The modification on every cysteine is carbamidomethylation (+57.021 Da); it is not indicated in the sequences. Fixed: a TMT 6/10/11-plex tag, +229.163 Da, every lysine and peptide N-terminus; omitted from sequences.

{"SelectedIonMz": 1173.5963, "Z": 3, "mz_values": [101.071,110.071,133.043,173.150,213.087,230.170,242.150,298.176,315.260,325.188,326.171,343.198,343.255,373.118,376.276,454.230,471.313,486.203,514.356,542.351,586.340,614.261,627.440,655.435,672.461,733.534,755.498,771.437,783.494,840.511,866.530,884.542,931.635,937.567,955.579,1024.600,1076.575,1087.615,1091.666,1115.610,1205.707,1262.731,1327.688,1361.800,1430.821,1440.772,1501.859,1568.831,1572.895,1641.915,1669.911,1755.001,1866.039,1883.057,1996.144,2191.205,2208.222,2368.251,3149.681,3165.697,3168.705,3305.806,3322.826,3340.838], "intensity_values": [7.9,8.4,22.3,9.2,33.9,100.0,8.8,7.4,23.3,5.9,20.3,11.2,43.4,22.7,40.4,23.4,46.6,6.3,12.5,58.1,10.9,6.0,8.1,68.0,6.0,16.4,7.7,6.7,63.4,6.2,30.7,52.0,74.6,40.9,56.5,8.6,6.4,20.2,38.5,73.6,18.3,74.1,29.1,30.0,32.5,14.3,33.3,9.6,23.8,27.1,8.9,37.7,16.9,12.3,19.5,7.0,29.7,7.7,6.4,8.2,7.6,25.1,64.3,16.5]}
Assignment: IQALQTACPDLQLS(+79.97)AAS(+79.97)VGNCPTKK (firm)
Monoisotopic mass: 3517.7684 Da | Precursor error: -0.4 ppm | Share of listed intensity explained: 78% | Cleavages seen: 18 of 24 | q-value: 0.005 | Observed mass: 3517.767 Da
Labelled peaks: 101.071 Q immonium; 133.043 C(cam) immonium; 213.087 int. PD; 230.170 cleaved tag; 242.150 int. LQ; 315.260 a1; 325.188 int. LQT-H2O; 326.171 int. PDL; 343.198 int. LQT; 343.255 b1; 373.118 int. CPD; 376.276 y1; 454.230 int. PDLQ; 471.313 b2; 486.203 int. CPDL; 514.356 a3; 542.351 b3; 627.440 a4; 655.435 b4; 733.534 y2; 755.498 a5; 783.494 b5; 866.530 b6-H2O; 884.542 b6; 931.635 y4; 937.567 b7-H2O; 955.579 b7; 1087.615 a8; 1091.666 y5; 1115.610 b8; 1205.707 y6; 1262.731 y7; 1327.688 b10; 1361.800 y8; 1430.821 y9-H3PO4; 1440.772 b11; 1501.859 y10-H3PO4; 1568.831 b12; 1572.895 y11-H3PO4

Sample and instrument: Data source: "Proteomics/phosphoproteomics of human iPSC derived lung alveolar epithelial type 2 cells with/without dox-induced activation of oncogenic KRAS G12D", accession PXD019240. The sample analysed here came from Homo sapiens. Cleaved with trypsin. Instrument used: Q Exactive HF-X. Fragment m/z values are singly charged equivalents where a charge could be assigned, and as recorded otherwise.